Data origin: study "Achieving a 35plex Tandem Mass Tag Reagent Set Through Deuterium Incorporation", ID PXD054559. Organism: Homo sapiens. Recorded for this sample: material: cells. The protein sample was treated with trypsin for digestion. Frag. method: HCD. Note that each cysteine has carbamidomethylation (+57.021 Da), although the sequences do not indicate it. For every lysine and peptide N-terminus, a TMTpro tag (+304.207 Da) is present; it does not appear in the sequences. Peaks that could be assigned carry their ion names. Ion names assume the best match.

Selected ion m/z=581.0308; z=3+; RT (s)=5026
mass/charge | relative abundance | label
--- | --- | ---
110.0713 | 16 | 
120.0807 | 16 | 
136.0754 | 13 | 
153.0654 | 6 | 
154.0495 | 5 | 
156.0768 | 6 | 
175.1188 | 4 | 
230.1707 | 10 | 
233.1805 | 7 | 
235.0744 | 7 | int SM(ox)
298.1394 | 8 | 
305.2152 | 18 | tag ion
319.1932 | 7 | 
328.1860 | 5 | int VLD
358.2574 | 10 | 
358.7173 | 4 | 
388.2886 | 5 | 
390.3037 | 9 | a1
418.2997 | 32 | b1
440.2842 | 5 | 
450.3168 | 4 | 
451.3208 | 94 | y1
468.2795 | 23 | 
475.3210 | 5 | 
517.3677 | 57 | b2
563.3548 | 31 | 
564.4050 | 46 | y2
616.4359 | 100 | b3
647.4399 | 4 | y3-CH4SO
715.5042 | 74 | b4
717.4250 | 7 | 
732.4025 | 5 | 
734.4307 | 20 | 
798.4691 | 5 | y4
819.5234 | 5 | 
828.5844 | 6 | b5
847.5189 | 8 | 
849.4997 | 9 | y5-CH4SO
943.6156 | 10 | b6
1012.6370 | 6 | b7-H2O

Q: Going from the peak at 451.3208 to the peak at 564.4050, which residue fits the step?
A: The peaks are 113.0842 apart, matching leucine or isoleucine (L/I) with residue mass 113.0841.

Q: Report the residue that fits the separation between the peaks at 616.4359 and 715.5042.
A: Gap: 99.0683 | Match: valine (V) | Residue mass: 99.0684

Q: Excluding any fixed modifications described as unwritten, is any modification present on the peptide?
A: Yes. On the peptide: oxidation on M8.

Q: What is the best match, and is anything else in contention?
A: IVVVLDSM(ox)IK [confident, 99%]

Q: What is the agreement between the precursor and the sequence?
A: Calc. m/z 581.0312, error -0.6 ppm.